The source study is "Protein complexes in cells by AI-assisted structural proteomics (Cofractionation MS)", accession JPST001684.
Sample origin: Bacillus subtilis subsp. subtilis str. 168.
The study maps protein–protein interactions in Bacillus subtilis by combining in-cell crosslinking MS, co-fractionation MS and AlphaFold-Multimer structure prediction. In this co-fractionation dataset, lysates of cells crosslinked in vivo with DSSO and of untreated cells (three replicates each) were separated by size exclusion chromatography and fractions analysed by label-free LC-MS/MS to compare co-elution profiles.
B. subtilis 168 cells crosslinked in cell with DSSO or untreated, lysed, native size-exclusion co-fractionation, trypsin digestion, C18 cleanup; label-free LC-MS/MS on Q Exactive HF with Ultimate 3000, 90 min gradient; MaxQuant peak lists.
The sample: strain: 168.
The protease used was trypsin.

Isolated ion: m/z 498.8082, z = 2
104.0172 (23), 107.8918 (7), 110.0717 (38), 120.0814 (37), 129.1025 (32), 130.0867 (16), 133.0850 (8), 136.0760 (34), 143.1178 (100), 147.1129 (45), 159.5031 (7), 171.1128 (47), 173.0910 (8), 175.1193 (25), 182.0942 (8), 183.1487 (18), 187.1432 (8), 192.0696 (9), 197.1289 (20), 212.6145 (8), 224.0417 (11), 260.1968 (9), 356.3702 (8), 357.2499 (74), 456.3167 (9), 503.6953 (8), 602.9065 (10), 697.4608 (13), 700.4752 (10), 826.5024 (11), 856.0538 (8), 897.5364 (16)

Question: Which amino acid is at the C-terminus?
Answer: Lysine, K.

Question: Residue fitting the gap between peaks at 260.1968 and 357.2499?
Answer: For a gap of 97.0531, the match is proline (P), with residue mass 97.0528.

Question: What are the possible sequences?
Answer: VAEGLGLPIK
ID confidence: almost certain

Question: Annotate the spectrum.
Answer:
- 143.1178: a2
- 357.2499: y3
- 171.1128: b2
- 147.1129: y1
- 129.1025: y1-H2O
- 130.0867: y1-NH3
- 897.5364: y9
- 697.4608: y7
- 826.5024: y8
- 260.1968: y2

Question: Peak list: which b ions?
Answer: b2.

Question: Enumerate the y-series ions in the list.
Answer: y1, y2, y3, y7, y8 and y9.